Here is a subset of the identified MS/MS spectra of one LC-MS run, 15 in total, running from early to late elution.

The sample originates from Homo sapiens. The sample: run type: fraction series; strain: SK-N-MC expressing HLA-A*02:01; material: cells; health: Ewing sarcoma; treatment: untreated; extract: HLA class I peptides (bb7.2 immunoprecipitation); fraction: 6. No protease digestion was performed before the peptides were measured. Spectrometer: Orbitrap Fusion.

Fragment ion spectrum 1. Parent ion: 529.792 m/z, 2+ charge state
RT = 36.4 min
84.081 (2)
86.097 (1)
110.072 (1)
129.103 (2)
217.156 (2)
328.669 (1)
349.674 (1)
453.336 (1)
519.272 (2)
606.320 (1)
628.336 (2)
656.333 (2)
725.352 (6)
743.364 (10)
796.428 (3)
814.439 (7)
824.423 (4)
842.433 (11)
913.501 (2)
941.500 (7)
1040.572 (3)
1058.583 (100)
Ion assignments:
imm. H 110.07
y2 217.16
b5^2 328.67
b4 519.27
a5 628.34
b5 656.33
b6-H2O 725.35
b6 743.36
a7 814.44
b7-H2O 824.42
b7 842.43
a8 913.50
b8 941.50
prec 1058.58
Shortlist:
1) NTFRHSVVV (99%)

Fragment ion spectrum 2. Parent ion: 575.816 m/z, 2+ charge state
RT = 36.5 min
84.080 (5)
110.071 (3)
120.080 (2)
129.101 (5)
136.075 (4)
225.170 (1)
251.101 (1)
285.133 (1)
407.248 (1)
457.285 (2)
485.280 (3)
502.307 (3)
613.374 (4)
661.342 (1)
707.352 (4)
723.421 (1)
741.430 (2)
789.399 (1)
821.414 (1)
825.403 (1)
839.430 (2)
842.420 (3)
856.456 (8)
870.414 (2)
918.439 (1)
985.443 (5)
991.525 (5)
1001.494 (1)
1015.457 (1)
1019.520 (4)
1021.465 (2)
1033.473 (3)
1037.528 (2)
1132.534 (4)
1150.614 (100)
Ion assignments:
imm. K-NH3 84.08
imm. Y 136.08
a5 457.29
b5 485.28
b6 613.37
b7-H2O 723.42
b7 741.43
b8-NH3 839.43
b8 856.46
a9 991.53
b9 1019.52
prec 1150.61
Shortlist:
1) RLGGTKQDYL (90%)
Probably mixed in: KTFFHQENV, charge 2, m/z 575.29; its peaks: b5 661.34, b6 789.40, b7 918.44, y8 1021.47

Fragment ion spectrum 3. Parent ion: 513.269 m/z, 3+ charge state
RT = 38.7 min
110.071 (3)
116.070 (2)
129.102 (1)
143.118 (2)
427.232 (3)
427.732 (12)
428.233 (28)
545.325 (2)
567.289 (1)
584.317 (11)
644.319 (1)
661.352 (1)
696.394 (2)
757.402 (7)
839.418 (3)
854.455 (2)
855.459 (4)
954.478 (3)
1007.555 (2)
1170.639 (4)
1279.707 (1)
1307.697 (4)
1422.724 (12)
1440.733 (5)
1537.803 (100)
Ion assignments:
imm. H 110.07
y1 116.07
b5-NH3 567.29
b5 584.32
y7-H2O 839.42
y8 954.48
b10 1170.64
a11 1279.71
b11 1307.70
b12 1422.72
Shortlist:
1) RLAQDPYRLGHDP (90%)

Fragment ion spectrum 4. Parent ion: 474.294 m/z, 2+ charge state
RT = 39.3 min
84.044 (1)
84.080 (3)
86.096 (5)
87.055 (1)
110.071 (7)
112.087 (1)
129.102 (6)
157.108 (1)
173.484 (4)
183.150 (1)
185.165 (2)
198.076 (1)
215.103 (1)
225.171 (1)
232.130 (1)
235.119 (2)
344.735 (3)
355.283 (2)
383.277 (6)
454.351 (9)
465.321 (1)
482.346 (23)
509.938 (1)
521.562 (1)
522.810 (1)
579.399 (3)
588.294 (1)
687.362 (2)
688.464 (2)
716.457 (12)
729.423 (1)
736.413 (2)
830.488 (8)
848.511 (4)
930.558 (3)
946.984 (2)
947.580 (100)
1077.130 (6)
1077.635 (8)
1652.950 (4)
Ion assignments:
imm. L/I 86.10
imm. N 87.06
imm. H 110.07
imm. R-NH3 112.09
y2-NH3 215.10
y2 232.13
a3 355.28
b3 383.28
a4 454.35
b4-NH3 465.32
b4 482.35
b5 579.40
a6 688.46
b6 716.46
prec 947.58
Shortlist:
1) RIIVPHNV (99%)

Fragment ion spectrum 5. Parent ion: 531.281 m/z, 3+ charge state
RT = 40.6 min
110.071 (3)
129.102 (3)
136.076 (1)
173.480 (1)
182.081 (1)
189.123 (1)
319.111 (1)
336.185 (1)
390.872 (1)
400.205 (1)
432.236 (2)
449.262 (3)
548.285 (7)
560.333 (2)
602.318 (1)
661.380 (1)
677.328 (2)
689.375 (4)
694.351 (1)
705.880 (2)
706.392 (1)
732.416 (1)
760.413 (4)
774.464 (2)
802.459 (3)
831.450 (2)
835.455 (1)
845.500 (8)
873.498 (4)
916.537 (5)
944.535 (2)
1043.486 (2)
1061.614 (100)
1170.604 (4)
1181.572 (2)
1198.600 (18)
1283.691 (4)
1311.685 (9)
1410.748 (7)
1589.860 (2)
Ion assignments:
imm. H 110.07
imm. Y 136.08
y1 182.08
b4 548.29
b5 677.33
b11^2 705.88
a9 1170.60
b9-NH3 1181.57
b9 1198.60
a10 1283.69
b10 1311.69
b11 1410.75
Shortlist:
1) RLYDEKQQHIVY (90%)
Probably mixed in: RQFKEIAAV, charge 2, m/z 531.31; its peaks: y2 189.12, b3 432.24, b4 560.33, b5 689.38, b6 802.46, b7 873.50, b8 944.54

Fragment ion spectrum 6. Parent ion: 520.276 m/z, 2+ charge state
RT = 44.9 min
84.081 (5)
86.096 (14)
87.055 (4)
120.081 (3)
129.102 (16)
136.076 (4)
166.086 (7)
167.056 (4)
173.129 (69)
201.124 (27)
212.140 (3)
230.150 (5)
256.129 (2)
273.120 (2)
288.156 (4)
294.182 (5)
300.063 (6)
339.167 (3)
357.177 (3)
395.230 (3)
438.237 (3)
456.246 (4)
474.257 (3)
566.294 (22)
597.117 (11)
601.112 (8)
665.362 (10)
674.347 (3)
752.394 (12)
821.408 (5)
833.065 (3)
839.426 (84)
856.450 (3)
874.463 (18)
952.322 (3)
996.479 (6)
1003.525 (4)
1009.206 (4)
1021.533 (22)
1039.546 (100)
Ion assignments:
imm. K-NH3 84.08
imm. L/I 86.10
imm. N 87.06
imm. F 120.08
y1 166.09
a2 173.13
b2 201.12
int(TK-H2O) 212.14
int(TK) 230.15
int(GNT) 273.12
b3 288.16
y2 294.18
b4-H2O 357.18
y3 395.23
b5-H2O 456.25
b5 474.26
y5 566.29
y6 665.36
y7 752.39
y8 839.43
b9-H2O 856.45
b9 874.46
prec 1039.55
Shortlist:
1) SLSSVGNTKF (99%)

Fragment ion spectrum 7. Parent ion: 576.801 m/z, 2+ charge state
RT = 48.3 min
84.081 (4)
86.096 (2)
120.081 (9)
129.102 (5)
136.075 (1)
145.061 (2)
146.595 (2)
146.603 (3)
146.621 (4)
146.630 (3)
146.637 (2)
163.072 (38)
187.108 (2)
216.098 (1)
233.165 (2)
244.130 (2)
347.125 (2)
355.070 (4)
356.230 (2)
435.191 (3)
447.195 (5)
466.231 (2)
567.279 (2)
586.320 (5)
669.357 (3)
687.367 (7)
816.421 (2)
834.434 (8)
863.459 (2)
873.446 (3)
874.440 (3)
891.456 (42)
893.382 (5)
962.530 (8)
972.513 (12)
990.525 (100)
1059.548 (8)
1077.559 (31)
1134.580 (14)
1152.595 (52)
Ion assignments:
imm. K-NH3 84.08
imm. L/I 86.10
imm. F 120.08
y2-H2O 145.06
y2 163.07
int(VS) 187.11
int(NT) 216.10
y3-H2O 244.13
b3 356.23
int(ETFG) 435.19
y5 466.23
y6 567.28
b5 586.32
b6-H2O 669.36
b6 687.37
b7-H2O 816.42
b7 834.43
a8 863.46
b8-H2O 873.45
b8-NH3 874.44
b8 891.46
a9 962.53
b9-H2O 972.51
b9 990.53
b10-H2O 1059.55
b10 1077.56
prec 1152.60
Shortlist:
1) KLNTETFGVSG (99%)

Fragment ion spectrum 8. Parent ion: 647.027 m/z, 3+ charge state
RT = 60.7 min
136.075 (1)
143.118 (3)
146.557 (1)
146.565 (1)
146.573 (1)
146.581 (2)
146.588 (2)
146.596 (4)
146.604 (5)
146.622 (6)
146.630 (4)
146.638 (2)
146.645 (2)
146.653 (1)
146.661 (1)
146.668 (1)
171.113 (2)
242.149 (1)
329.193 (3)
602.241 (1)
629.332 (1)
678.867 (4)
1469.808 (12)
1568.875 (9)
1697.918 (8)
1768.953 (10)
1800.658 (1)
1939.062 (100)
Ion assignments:
a2 143.12
b2 171.11
b3 242.15
y3 329.19
y11^2 629.33
y12^2 678.87
y13 1469.81
y14 1568.88
y15 1697.92
y16 1768.95
prec 1939.06
Shortlist:
1) GLAEVLVLESGRKEEPRG (90%)

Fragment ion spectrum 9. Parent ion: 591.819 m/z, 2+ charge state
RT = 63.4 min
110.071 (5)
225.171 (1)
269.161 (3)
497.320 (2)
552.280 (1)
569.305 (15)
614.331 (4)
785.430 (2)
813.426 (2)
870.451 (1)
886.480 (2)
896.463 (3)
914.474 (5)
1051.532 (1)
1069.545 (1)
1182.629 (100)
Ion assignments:
imm. H 110.07
y2 269.16
b5-NH3 552.28
b5 569.31
y5 614.33
a7 785.43
b7 813.43
a8 886.48
b8-H2O 896.46
b8 914.47
b9 1051.53
prec 1182.63
Shortlist:
1) RLPSDPFTHL (90%)

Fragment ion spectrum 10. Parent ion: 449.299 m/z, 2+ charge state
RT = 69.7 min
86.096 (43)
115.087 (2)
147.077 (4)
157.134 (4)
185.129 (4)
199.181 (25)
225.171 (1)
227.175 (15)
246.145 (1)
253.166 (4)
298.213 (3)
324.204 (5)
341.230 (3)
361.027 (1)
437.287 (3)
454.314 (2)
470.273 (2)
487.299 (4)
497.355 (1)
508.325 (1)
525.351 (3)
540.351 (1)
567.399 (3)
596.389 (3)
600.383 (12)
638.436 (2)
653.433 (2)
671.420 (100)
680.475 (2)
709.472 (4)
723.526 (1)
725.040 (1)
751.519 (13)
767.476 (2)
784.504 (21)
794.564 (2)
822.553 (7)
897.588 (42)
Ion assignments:
imm. L/I 86.10
y2 147.08
int(LA-CO) 157.13
int(LA) 185.13
a2 199.18
b2 227.18
b3 298.21
int(ALR) 341.23
int(LALR) 454.31
y5-NH3 470.27
y5 487.30
b5 567.40
y6 600.38
y7 671.42
a7 723.53
b7 751.52
y8-NH3 767.48
y8 784.50
a8 794.56
b8 822.55
prec 897.59
Shortlist:
1) LLALRLAAG (85%)
2) ILALRALQ (15%)
More than one peptide fits the precursor and some of the fragments.

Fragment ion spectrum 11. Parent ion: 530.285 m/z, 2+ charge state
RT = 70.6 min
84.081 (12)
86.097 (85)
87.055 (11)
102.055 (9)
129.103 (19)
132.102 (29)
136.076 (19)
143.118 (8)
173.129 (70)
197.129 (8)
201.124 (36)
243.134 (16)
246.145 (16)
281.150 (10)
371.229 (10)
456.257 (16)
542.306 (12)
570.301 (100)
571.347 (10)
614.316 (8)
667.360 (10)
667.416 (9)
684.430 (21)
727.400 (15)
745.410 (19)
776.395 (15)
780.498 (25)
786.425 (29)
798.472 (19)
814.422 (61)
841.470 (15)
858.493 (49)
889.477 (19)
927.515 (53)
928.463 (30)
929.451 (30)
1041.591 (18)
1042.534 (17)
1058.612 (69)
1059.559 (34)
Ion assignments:
imm. L/I 86.10
imm. N 87.06
imm. E 102.06
y1 132.10
y2 246.15
b4 456.26
a5 542.31
b5 570.30
b6 667.36
a7 786.43
b7 814.42
b8 928.46
prec 1059.56
Shortlist:
1) RIGENPFNL (99%)
Probably mixed in: SLIKEINEL, charge 2, m/z 529.81; its peaks: b2 201.12, b5 571.35, b6 684.43, y6 745.41, b7 798.47, y7 858.49, b8 927.52

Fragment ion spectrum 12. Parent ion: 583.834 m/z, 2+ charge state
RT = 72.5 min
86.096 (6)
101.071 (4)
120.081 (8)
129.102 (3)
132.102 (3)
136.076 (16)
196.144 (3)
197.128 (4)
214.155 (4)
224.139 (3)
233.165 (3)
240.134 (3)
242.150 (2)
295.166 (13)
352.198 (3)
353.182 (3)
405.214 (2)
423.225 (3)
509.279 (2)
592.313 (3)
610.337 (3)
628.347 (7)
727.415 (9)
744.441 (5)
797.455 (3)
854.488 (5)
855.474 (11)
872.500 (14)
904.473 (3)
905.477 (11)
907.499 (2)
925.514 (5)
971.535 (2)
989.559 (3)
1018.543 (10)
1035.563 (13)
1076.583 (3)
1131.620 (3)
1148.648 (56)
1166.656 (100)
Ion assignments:
imm. L/I 86.10
a1 101.07
imm. F 120.08
y1 132.10
imm. Y 136.08
a2 214.16
b2-H2O 224.14
b2 242.15
y2 295.17
b3-H2O 352.20
b3-NH3 353.18
y3-H2O 405.21
y3 423.23
b8-H2O^2 509.28
b5-NH3 628.35
b6-NH3 727.42
b6 744.44
y6 797.46
b7-H2O 854.49
b7-NH3 855.47
b7 872.50
y7 925.51
b8-NH3 1018.54
b8 1035.56
prec 1166.66
Shortlist:
1) QLQKFVQYL (99%)

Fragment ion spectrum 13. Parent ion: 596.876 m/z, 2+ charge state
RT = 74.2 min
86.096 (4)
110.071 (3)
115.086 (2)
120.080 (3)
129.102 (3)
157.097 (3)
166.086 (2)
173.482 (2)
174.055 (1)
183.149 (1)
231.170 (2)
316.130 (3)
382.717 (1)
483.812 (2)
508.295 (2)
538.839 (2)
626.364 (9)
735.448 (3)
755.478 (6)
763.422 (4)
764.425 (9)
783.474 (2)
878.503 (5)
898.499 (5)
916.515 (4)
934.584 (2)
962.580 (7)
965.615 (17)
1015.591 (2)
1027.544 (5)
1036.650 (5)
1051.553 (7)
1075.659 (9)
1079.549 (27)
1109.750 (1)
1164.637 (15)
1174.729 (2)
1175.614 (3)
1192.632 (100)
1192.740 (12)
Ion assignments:
imm. L/I 86.10
a2 129.10
b2 157.10
y2 231.17
y7 755.48
a10 934.58
b10 962.58
y9 965.62
y10 1036.65
b11 1075.66
prec 1192.74
Shortlist:
1) GVAPLPRSALLV (90%)

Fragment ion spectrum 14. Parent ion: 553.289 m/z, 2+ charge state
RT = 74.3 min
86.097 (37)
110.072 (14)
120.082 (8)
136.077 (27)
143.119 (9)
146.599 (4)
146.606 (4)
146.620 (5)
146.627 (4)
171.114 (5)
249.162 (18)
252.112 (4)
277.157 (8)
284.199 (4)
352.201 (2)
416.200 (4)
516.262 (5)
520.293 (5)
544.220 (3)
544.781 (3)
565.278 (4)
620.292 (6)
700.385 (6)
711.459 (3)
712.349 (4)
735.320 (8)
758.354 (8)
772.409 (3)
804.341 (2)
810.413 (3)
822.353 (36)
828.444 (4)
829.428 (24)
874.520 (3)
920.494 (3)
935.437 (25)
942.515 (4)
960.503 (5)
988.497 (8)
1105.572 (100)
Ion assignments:
imm. L/I 86.10
imm. H 110.07
imm. F 120.08
imm. Y 136.08
a2 249.16
b2 277.16
y4 516.26
prec-NH3^2 544.78
y6 700.39
y7 829.43
y8 942.52
a8 960.50
b8 988.50
prec 1105.57
Shortlist:
1) YLEAIHNFV (99%)
Probably mixed in: GLISDGFHM[+15.9949]L, charge 2, m/z 553.27; its peaks: b2 171.11, b3 284.20, y3 416.20, y5 620.29, y6 735.32, y7 822.35, y8 935.44

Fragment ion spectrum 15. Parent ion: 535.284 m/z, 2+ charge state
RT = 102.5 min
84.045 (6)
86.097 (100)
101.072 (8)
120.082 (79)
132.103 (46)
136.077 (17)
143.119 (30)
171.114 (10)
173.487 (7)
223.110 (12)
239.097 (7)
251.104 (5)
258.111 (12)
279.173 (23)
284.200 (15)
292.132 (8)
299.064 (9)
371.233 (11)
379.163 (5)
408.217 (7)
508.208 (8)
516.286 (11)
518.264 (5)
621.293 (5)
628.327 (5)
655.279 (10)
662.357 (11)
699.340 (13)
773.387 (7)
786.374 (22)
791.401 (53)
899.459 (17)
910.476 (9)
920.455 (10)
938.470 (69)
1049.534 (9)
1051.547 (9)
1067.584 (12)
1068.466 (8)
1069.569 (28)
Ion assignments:
imm. E-H2O 84.05
imm. L/I 86.10
imm. Q 101.07
imm. F 120.08
y1 132.10
imm. Y 136.08
a2 143.12
b2 171.11
int(SY-CO) 223.11
int(SY) 251.10
int(QE) 258.11
y2 279.17
b3 284.20
int(YQ) 292.13
b4 371.23
int(SYQ) 379.16
y3 408.22
int(SYQE) 508.21
b5-H2O 516.29
y4-H2O 518.26
b6 662.36
y5 699.34
b7-H2O 773.39
y6 786.37
b7 791.40
y7 899.46
a8 910.48
b8-H2O 920.46
b8 938.47
prec 1069.57
Shortlist:
1) GLISYQEFL (99%)